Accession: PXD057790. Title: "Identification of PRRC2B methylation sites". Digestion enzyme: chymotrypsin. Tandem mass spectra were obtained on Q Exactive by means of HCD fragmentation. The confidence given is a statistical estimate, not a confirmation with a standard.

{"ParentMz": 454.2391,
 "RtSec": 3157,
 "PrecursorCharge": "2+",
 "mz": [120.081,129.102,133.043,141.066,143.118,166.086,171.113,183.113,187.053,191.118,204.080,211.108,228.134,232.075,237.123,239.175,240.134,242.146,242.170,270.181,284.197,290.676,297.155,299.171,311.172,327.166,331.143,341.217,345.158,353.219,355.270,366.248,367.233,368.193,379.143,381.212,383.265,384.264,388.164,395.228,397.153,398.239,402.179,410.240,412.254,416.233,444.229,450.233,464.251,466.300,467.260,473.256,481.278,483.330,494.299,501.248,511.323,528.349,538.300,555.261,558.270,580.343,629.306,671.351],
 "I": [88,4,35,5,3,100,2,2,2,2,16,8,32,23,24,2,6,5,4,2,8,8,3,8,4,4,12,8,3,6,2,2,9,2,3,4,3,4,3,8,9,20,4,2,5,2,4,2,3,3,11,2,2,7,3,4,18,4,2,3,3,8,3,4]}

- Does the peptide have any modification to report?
  The answer is yes: carbamidomethylation on C6.

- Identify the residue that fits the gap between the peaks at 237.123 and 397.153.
  The observed gap, 160.030, agrees with the residue mass of cysteine (C) with carbamidomethylation, 160.031.

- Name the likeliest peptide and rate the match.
  VQLGIC[+57.0215]AF
Estimated probability: 0.90
Next best: NLIGIC[+57.0215]AF 0.10
The evidence is split between these peptides.

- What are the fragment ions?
  Imm-F (120.08), Imm-C(cam) (133.04), int(LG-28) (143.12), y1 (166.09), int(LG) (171.11), int(C[+57.0215]A-28) (204.08), b2-17 (211.11), b2 (228.13), int(C[+57.0215]A) (232.08), y2 (237.12), int(LGI) (284.20), int(QLG) (299.17), int(GIC[+57.0215]) (331.14), b3 (341.22), int(IC[+57.0215]A) (345.16), y3-18 (379.14), b4-17 (381.21), y3 (397.15), b4 (398.24), int(GIC[+57.0215]A) (402.18), int(QLGI) (412.25), int(LGIC[+57.0215]) (444.23), a5 (483.33), b5-17 (494.30), b5 (511.32), b6 (671.35)

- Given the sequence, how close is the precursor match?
  By calculation the m/z is 454.2389, which means an error of +0.4 ppm.